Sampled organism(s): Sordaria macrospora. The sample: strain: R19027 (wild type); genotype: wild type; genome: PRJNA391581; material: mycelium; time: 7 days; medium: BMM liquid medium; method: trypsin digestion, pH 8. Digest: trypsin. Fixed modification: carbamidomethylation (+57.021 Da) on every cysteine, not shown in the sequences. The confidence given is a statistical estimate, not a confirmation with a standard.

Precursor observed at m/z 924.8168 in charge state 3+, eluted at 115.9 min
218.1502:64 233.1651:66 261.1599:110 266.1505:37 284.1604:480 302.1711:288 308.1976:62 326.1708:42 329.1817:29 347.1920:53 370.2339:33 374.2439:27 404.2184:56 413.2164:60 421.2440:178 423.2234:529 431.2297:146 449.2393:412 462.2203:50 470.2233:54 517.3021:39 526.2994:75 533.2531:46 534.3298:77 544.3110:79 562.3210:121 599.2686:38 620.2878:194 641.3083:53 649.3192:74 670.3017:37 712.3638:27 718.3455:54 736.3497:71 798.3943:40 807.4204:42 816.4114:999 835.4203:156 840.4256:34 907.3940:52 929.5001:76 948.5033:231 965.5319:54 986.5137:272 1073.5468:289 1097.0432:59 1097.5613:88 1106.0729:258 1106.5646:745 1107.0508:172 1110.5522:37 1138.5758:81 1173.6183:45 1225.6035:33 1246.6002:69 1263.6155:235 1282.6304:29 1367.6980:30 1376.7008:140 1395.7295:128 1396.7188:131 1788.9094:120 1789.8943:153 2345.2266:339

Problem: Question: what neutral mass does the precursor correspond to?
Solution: 2771.429 Da, the result of (m/z minus 1.00728) times 3.

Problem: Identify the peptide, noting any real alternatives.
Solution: STLFIPPIDPESVIW[Trp->Kynurenin]SGLPVSADEAK, probability 90%

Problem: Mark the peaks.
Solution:
816.4114 → y8
423.2234 → int(PPID)
284.1604 → b3-H2O
449.2393 → b4
1073.5468 → y11
302.1711 → b3
986.5137 → y10
1106.0729 → y21^2+
1263.6155 → y12
620.2878 → y6
421.2440 → a4
431.2297 → b4-H2O
1376.7008 → y13
1396.7188 → b13
562.3210 → b5
1788.9094 → y17
261.1599 → int(LF)
1097.5613 → y21-NH3^2+
544.3110 → b5-H2O
534.3298 → a5
929.5001 → y9
649.3192 → int(PPIDPE)
1246.6002 → y12-NH3
233.1651 → int(LF-CO)
218.1502 → y2
308.1976 → int(IPP)
1097.0432 → y21-H2O^2+
470.2233 → int(PVSAD)
347.1920 → y3
462.2203 → y4
533.2531 → y5
326.1708 → int(PID)
798.3943 → y8-H2O
599.2686 → int(PVSADE)
329.1817 → y3-H2O
374.2439 → int(LFI)

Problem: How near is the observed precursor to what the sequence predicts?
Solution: Error +0.6 ppm vs. calculated m/z 924.8163.

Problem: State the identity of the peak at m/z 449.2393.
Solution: m/z: 449.2393 | Ion: b4 | Description: the first 4 residues (STLF), charge 1+

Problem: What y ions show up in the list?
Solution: y2, y3, y4, y5, y6, y8, y9, y10, y11, y12, y13, y17 and y21.